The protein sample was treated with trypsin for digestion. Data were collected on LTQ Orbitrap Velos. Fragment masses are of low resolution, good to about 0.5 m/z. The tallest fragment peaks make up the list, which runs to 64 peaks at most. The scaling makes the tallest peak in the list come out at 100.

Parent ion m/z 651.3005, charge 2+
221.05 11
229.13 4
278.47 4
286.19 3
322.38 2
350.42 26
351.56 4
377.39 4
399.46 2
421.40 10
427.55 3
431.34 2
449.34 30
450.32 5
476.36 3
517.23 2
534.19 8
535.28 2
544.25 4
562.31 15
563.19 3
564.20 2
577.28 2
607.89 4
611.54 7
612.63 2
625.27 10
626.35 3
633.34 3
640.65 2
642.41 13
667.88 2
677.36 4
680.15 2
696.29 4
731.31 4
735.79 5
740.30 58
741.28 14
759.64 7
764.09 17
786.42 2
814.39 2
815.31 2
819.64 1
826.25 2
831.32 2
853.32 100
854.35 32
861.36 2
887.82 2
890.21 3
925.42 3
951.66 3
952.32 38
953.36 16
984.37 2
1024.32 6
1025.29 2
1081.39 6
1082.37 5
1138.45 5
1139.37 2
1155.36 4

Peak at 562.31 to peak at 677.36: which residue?
The interval measures 115.05 and matches aspartate (D), residue mass 115.03.

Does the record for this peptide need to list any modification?
Yes. Modification entry: methylthio (MMTS) blocking on C7.

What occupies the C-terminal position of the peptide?
Lysine, written K.

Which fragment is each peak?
{"377.39": "y3 +VMK", "476.36": "y4 +V", "625.27": "y5 +C[+45.9877]", "740.30": "y6 +D", "853.32": "y7 +I", "952.32": "y8 +V", "1081.39": "y9 +E", "221.05": "b2 +YG", "350.42": "b3 +E", "449.34": "b4 +V", "562.31": "b5 +I", "677.36": "b6 +D", "826.25": "b7 +C[+45.9877]", "925.42": "b8 +V", "1024.32": "b9 +V", "1155.36": "b10 +M", "431.34": "b4-H2O", "544.25": "b5-H2O", "421.40": "a4", "642.41": "p-H2O++", "351.56": "b3 13C", "450.32": "b4 13C", "563.19": "b5 13C", "626.35": "y5 13C", "741.28": "y6 13C", "854.35": "y7 13C", "953.36": "y8 13C", "1025.29": "b9 13C", "1082.37": "y9 13C"}

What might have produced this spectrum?
YGEVIDC[+45.9877]VVMK 99%

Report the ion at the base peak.
That's y7 at m/z 853.32, in other words the last 7 residues (IDCVVMK), charge 1+.

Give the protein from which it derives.
RRM domain-containing protein (BEMITA_LOCUS4505, A0A9P0A6Z4), residues 36 to 46.

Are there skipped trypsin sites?
No missed cleavages.